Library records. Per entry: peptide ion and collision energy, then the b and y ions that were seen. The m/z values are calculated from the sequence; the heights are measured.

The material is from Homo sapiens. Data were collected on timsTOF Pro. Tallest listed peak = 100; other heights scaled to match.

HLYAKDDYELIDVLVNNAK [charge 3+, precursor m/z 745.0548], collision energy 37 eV
1. '414.214' '50' (b3)
2. '422.203' '87' (b7²⁺)
3. '446.236' '49' (y4)
4. '545.304' '52' (y5)
5. '738.854' '100' (b12²⁺)
6. '843.400' '25' (b7)
7. '872.484' '69' (y8)
8. '985.568' '45' (y9)
9. '1227.694' '15' (y11)

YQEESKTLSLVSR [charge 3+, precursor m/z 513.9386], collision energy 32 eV
1. '361.219' '57' (y3)
2. '474.303' '62' (y4)
3. '490.240' '57' (b8²⁺)
4. '550.214' '19' (b4)
5. '561.336' '83' (y5)
6. '674.420' '50' (y6)
7. '775.467' '100' (y7)
8. '903.562' '43' (y8)
9. '990.594' '44' (y9)
10. '1119.637' '88' (y10)

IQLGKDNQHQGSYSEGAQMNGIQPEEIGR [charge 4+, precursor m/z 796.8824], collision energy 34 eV
1. '242.150' '81' (b2)
2. '350.685' '80' (y6²⁺)
3. '581.802' '37' (b10²⁺)
4. '603.310' '57' (y5)
5. '700.362' '94' (y6)
6. '769.420' '82' (b7)
7. '778.876' '95' (b14²⁺)
8. '828.421' '69' (y7)
9. '843.398' '100' (b15²⁺)
10. '871.908' '64' (b16²⁺)
11. '907.427' '73' (b17²⁺)
12. '971.456' '46' (b18²⁺)
13. '1036.976' '51' (b19²⁺)

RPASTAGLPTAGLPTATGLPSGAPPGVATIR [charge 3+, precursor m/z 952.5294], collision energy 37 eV
1. '254.161' '57' (b2)
2. '288.203' '19' (y2)
3. '405.745' '53' (y8²⁺)
4. '540.793' '39' (b12²⁺)
5. '561.817' '100' (y12²⁺)
6. '645.862' '60' (b14²⁺)
7. '646.870' '43' (y14²⁺)
8. '697.394' '43' (y15²⁺)
9. '732.912' '19' (y16²⁺)
10. '754.421' '26' (b8)
11. '782.428' '43' (b17²⁺)
12. '810.483' '32' (y8)
13. '810.939' '62' (b18²⁺)
14. '831.962' '37' (y18²⁺)
15. '867.481' '45' (b19²⁺)
16. '881.520' '37' (y9)
17. '916.007' '6' (b20²⁺)
18. '938.542' '33' (y10)
19. '952.521' '22' (b10)
20. '988.034' '26' (b22²⁺)
21. '1023.553' '35' (b23²⁺)
22. '1023.558' '24' (b11)
23. '1051.584' '37' (y23²⁺)
24. '1080.580' '21' (b12)
25. '1122.627' '42' (y12)
26. '1193.664' '14' (b13)
27. '1292.732' '33' (y14)
28. '1393.780' '17' (y15)
29. '1662.917' '22' (y18)